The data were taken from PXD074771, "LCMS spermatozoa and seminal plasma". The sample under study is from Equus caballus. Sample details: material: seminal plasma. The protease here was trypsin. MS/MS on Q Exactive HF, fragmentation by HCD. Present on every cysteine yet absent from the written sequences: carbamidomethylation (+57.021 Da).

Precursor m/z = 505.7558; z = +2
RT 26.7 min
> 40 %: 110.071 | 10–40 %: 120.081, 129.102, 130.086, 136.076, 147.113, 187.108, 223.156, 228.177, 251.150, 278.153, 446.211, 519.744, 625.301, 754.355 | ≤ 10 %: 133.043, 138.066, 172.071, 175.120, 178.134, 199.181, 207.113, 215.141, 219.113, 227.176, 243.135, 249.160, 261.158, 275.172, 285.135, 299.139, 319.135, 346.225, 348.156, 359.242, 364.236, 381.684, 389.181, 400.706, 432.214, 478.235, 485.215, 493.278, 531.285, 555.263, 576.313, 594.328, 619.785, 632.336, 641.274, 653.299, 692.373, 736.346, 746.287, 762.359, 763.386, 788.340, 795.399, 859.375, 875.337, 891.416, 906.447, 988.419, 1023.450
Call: NGFGNFVQK (90%)
Share of listed intensity explained: 18%
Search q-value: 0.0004
Protein match: Fibrinogen-like protein 1 (FGL1, A0A9L0RPP3)
Position in protein: 145-153
Measured neutral mass: 1009.497 Da
Matched peaks: 147.113 = y1, 275.172 = y2, 261.158 = y4^2, 692.373 = y6, 172.071 = b2, 736.346 = b7, 129.102 = y1-H2O, 130.086 = y1-NH3, 120.081 = Imm-F